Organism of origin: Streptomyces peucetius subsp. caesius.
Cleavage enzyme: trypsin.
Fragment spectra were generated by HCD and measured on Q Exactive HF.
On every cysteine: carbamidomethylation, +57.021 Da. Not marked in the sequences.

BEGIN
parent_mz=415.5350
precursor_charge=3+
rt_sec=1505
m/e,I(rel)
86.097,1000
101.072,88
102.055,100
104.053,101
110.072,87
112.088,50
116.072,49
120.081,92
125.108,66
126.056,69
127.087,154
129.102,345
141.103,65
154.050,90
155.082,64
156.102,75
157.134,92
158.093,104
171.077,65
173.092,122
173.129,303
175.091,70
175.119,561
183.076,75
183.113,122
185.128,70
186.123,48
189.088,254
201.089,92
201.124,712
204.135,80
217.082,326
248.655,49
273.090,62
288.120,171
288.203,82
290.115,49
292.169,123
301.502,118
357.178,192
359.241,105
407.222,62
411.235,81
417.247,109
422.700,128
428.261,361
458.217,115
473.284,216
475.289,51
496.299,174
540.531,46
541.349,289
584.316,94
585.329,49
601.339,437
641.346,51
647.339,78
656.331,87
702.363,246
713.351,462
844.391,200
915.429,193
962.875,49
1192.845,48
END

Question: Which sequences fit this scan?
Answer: LSEAMGCHAIR (high)

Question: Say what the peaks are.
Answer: 175.119: y1 +R; 288.203: y2 +I; 359.241: y3 +A; 496.299: y4 +H; 248.655: y4^2; 656.331: y5 +C; 713.351: y6 +G; 357.178: y6^2; 844.391: y7 +M; 422.700: y7^2; 915.429: y8 +A; 458.217: y8^2; 201.124: b2 +LS; 158.093: y1-NH3; 183.113: b2-H2O; 173.129: a2; 157.134: internal AI-CO; 173.092: internal EA-CO; 183.076: internal EA-H2O; 185.128: internal AI; 189.088: internal SE-CO; 201.089: internal EA; 217.082: internal SE; 288.120: internal SEA; 86.097: imm. L/I; 102.055: imm. E; 104.053: imm. M; 110.072: imm. H; 112.088: imm. R-NH3

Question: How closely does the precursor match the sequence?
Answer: Calculated m/z: 415.5340; error: +2.4 ppm.

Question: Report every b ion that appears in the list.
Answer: b2.

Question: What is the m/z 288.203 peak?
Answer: m/z 288.203 is y2: the last 2 residues (IR), charge 1+.

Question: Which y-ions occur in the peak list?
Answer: y1, y2, y3, y4, y5, y6, y7 and y8.